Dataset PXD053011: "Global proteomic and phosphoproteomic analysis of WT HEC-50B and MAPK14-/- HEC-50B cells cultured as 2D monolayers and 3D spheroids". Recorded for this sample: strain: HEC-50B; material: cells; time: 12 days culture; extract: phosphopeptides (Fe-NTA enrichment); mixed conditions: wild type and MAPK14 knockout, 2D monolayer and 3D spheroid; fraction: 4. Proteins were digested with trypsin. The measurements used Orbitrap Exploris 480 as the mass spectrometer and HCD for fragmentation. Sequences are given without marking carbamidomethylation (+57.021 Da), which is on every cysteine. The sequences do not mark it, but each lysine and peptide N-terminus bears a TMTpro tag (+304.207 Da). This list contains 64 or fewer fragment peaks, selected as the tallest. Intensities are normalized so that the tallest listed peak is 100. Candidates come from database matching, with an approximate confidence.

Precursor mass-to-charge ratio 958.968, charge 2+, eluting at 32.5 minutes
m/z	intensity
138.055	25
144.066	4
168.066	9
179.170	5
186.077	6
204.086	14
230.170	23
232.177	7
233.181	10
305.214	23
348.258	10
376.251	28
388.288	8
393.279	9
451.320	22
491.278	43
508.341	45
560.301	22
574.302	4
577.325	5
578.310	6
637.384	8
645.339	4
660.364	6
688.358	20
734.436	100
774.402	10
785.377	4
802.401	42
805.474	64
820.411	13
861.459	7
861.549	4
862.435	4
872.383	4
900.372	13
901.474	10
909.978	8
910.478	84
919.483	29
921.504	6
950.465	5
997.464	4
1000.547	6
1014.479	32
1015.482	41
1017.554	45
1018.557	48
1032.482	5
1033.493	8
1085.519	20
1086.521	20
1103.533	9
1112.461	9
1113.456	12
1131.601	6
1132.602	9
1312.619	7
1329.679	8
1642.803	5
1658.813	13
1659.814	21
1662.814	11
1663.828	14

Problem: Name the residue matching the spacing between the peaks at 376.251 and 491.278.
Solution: The gap amounts to 115.027; the matching residue is aspartate (D) at residue mass 115.027.

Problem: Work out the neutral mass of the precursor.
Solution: It comes to 1915.921 Da, via (m/z − 1.00728) × 2.

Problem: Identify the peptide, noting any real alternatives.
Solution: ADS[Phospho]QNPDAPEGK
Confidence: very strong

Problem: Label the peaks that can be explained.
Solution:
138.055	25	?
144.066	4	?
168.066	9	?
179.170	5	?
186.077	6	?
204.086	14	?
230.170	23	?
232.177	7	?
233.181	10	?
305.214	23	whole tag
348.258	10	a1
376.251	28	b1
388.288	8	?
393.279	9	?
451.320	22	y1
491.278	43	b2
508.341	45	y2
560.301	22	b3-H3PO4
574.302	4	?
577.325	5	?
578.310	6	?
637.384	8	y3
645.339	4	?
660.364	6	?
688.358	20	b4-H3PO4
734.436	100	y4
774.402	10	?
785.377	4	?
802.401	42	b5-H3PO4
805.474	64	y5
820.411	13	?
861.459	7	?
861.549	4	?
862.435	4	?
872.383	4	a5
900.372	13	b5
901.474	10	?
909.978	8	p-H3PO4++
910.478	84	?
919.483	29	?
921.504	6	?
950.465	5	?
997.464	4	?
1000.547	6	?
1014.479	32	b7-H3PO4
1015.482	41	b7-H3PO4 iso1
1017.554	45	y7
1018.557	48	y7 iso1
1032.482	5	?
1033.493	8	?
1085.519	20	b8-H3PO4
1086.521	20	b8-H3PO4 iso1
1103.533	9	?
1112.461	9	b7
1113.456	12	b7 iso1
1131.601	6	y8
1132.602	9	?
1312.619	7	?
1329.679	8	?
1642.803	5	?
1658.813	13	?
1659.814	21	?
1662.814	11	?
1663.828	14	?